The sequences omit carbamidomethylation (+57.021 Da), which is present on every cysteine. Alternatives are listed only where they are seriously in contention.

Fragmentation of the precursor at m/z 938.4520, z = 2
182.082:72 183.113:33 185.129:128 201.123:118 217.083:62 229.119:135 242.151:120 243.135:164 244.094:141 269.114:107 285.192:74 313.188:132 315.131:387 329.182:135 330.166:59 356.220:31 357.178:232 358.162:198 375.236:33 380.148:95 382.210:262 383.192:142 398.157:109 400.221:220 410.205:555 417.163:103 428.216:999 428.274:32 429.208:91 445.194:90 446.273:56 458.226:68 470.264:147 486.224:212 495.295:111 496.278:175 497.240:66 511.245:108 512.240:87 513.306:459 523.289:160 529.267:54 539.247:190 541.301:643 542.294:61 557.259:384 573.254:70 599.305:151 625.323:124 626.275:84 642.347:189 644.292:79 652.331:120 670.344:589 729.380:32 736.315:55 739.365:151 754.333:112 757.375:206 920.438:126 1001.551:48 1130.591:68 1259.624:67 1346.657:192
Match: TADEISEEQNVDVASLR
Chance of being right: 0.90
Modifications: none
Chemical formula: C76H126N22O33
Calculated mass: 1874.8858 Da
Precursor mass error: +2.0 ppm
Share of listed intensity explained: 6%
Bond coverage: 7 of 16
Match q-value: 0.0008
Source protein: Cytochrome b-c1 complex subunit Rieske, mitochondrial (NEMVEDRAFT_v1g212662, A7SI73)
Stretches of unproven order: T1-E4, Q9-V13, S15-R17
Ions assigned:
y3+: 375.236
b4+: 417.163
y4+: 446.273
b5-H2O+: 512.240
y9+: 1001.551
y10+: 1130.591
y11+: 1259.624
y12+: 1346.657

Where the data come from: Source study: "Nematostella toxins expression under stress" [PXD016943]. Sample: Nematostella vectensis. Digest: trypsin. Acquisition details: instrument Q Exactive, fragmentation HCD.